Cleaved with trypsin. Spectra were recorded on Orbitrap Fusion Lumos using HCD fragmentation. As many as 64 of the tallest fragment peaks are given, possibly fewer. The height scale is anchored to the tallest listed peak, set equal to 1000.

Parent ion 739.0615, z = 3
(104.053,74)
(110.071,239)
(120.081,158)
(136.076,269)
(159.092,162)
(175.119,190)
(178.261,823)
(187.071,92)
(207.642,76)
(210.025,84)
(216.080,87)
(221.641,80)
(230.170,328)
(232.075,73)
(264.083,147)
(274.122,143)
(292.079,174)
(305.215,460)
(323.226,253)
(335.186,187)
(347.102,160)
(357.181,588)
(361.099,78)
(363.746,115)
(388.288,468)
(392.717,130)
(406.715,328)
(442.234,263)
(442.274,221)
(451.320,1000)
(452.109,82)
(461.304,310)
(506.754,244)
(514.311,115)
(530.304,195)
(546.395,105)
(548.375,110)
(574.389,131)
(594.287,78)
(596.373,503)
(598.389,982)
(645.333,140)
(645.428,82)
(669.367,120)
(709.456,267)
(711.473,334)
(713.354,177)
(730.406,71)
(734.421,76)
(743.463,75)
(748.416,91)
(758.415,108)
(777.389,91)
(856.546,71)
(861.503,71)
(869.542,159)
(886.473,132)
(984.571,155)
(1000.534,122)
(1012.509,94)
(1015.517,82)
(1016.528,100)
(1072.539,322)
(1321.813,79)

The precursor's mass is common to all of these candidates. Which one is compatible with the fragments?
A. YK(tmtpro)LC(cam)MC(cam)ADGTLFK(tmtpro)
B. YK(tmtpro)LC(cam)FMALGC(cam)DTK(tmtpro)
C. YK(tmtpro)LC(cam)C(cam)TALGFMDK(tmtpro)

Candidate A.

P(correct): 0.99
Annotation: 104.053 -> immonium M | 120.081 -> immonium F | 136.076 -> immonium Y | 305.215 -> tag ion | 347.102 -> internal C(cam)AD | 451.320 -> y1 | 452.109 -> internal C(cam)MC(cam) | 596.373 -> b2 | 598.389 -> y2 | 709.456 -> b3 | 711.473 -> y3 | 869.542 -> y5 | 984.571 -> y6 | 1000.534 -> b5